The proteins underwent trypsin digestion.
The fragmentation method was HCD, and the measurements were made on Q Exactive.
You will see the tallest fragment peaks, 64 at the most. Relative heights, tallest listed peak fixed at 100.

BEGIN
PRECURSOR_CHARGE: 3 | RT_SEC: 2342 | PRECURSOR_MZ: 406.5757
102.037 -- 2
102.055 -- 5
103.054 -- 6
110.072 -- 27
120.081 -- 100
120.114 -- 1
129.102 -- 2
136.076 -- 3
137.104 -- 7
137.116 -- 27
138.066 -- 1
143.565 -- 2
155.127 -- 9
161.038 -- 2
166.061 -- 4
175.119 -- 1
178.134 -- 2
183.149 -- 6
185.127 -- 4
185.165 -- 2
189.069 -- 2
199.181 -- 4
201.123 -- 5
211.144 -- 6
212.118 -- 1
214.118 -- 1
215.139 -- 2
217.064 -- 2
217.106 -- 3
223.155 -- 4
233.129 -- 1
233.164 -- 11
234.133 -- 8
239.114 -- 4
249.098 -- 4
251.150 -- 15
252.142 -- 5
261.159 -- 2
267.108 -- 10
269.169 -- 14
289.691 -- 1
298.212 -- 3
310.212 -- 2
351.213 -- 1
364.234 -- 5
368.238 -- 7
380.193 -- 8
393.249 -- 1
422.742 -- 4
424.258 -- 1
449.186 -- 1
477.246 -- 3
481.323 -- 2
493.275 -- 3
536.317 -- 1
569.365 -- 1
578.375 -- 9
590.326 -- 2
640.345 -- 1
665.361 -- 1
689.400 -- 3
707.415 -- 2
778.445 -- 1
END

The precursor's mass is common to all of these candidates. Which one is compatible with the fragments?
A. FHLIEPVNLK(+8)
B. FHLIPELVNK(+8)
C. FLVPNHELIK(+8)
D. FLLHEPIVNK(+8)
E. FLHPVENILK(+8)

Final answer: D, FLLHEPIVNK(+8).

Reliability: confident
What each peak is:
- y1, 155.127
- y2, 269.169
- y3, 368.238
- y4, 481.323
- y5, 578.375
- y5++, 289.691
- y6, 707.415
- y7++, 422.742
- b2, 261.159
- b5, 640.345
- y1-H2O, 137.116
- y2-NH3, 252.142
- y3-NH3, 351.213
- y6-H2O, 689.400
- a2, 233.164
- int. PI-CO, 183.149
- int. PI, 211.144
- int. VN, 214.118
- int. LH-CO, 223.155
- int. HE-CO, 239.114
- int. HE-H2O, 249.098
- int. LH, 251.150
- int. HE, 267.108
- int. PIV, 310.212
- int. LLH, 364.234
- int. LHE, 380.193
- int. PIVN, 424.258
- int. LHEP, 477.246
- int. LLHE, 493.275
- imm E, 102.055
- imm H, 110.072
- imm F, 120.081